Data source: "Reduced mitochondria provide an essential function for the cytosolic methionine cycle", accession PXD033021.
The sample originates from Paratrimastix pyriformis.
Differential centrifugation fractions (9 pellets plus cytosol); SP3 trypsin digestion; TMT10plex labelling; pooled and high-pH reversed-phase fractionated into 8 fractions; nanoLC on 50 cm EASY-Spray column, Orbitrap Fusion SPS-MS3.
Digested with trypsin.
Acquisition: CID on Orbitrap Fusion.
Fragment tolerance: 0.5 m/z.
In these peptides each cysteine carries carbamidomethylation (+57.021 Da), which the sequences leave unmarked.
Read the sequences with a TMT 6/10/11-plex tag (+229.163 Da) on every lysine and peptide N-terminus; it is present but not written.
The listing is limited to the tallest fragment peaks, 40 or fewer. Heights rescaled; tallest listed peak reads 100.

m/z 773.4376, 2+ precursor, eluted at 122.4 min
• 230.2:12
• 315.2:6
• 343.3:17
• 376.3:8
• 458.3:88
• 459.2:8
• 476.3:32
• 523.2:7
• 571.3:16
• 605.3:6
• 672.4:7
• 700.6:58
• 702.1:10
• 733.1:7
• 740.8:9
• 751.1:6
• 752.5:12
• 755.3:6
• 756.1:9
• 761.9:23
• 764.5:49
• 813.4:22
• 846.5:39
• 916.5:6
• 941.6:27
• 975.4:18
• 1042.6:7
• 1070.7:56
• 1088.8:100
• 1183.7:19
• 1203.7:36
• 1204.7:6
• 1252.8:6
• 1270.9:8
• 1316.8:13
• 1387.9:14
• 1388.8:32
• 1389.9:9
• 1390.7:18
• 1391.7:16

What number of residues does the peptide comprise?
It contains 11 residues.

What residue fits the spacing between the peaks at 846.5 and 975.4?
The observed gap, 128.9, agrees with the residue mass of glutamate (E), 129.0.

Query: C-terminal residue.
Arginine [R].

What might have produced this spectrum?
LDLELQELSTR
Confidence: 0.99
Next best: -

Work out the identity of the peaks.
a1+: 315.2
b1+: 343.3
b2+: 458.3
b2+ M+1: 459.2
y4+: 476.3
b3+: 571.3
y5+: 605.3
a4+: 672.4
b4+: 700.6
precursor-H2O++: 764.5
b5+: 813.4
y7+: 846.5
b6+: 941.6
y8+: 975.4
a7+: 1042.6
b7+: 1070.7
y9+: 1088.8
b8+: 1183.7
y10+: 1203.7
y10+ M+1: 1204.7
b9-H2O+: 1252.8
b9+: 1270.9

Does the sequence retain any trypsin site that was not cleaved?
There are none.

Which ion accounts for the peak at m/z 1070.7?
Ion b7+ is the peak at m/z 1070.7: the first 7 residues (LDLELQE), charge 1+.